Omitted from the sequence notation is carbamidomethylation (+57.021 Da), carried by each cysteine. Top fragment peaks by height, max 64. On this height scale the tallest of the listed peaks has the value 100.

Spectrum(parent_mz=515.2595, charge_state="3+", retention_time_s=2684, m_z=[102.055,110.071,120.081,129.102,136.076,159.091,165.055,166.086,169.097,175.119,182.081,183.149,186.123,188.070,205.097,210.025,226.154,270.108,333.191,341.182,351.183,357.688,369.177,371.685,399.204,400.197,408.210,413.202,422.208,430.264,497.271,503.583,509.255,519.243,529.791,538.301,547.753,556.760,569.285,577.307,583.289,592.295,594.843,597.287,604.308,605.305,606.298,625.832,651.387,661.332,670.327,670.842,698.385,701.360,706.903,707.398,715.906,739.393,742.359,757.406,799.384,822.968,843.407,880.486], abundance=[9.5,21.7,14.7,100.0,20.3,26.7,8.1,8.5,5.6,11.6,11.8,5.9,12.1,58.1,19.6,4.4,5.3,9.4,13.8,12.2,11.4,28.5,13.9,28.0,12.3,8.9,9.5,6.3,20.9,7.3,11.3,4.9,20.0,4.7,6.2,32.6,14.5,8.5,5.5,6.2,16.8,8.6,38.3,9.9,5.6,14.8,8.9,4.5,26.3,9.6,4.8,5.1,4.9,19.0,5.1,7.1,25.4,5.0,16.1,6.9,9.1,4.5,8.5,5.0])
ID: YGRVEHTPDGVKW - 99%
Modified residues: none | Molecular formula: C70H102N20O20 | Theoretical neutral mass: 1542.7579 Da | Precursor error: -0.8 ppm | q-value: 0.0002 | Protein: Glycogen phosphorylase, brain form (PYGB, P11216) | Order not fixed by the main ion series: Y1-E5, D9-G10
Peak assignments: imm(E) 102.055 | imm(H) 110.071 | imm(Y) 136.076 | imm(W) 159.091 | y1 205.097 | int PDG 270.108 | y2 333.191 | y6++ 351.183 | int PDGV 369.177 | b6++ 371.685 | b7-H2O++ 413.202 | b7++ 422.208 | int PDGVK 497.271 | precursor-H2O+++ 509.255 | b9-H2O++ 519.243 | b10-H2O++ 547.753 | b10++ 556.760 | a5 577.307 | b11-H2O++ 597.287 | y5 604.308 | b5 605.305 | b11++ 606.298 | b12-H2O++ 661.332 | y6 701.360 | b6 742.359 | b7 843.407

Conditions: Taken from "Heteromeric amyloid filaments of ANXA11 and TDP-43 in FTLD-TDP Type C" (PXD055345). Source species: Homo sapiens. Conditions of this sample: material: prefrontal cortex, sarkosyl-insoluble filament extract; clinical group: FTLD-TDP type C; extract: sarkosyl-insoluble, chymotrypsin digest; fraction: 4. Digestion enzyme: chymotrypsin. The measurements used Q Exactive Plus as the mass spectrometer and HCD for fragmentation.